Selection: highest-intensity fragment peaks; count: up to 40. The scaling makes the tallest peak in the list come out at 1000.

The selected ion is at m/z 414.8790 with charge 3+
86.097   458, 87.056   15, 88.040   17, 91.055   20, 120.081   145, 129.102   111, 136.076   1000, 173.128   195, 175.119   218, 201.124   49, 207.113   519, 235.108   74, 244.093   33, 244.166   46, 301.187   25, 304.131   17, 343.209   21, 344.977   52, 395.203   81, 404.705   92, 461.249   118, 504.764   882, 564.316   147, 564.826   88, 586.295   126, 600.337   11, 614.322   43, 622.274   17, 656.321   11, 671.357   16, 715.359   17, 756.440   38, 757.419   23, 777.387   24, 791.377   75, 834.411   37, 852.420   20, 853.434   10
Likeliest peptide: AYSLGRAEYGR, confident
Modifications: none | Theoretical neutral mass: 1241.6153 Da | Error: -0.1 ppm | Explained intensity: 80% | Bond coverage: 6 of 10 | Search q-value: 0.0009 | Source protein: Regulator of chromosome condensation (Rcc1, Q8VE37) | Protein positions: 315-325 | Observed mass: 1241.615 Da | Residues whose order the peaks leave open: G5-E8, Y9-G10
Peak labels: 175.119: y1, 395.203: y3, 404.705: y7²⁺, 461.249: y8²⁺, 504.764: y9²⁺, 586.295: y10²⁺, 235.108: b2, 791.377: y7-NH3, 304.131: b3-H2O, 207.113: a2, 173.128: SL-CO internal, 201.124: SL internal, 86.097: immonium L/I, 136.076: immonium Y

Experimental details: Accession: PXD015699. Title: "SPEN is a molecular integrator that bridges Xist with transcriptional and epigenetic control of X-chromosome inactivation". The sample is from Mus musculus. Experimental condition: material: nuclear extract; extract: GFP-trap immunoprecipitate. enzyme=trypsin. Spectra from Q Exactive HF-X, fragmentation method HCD.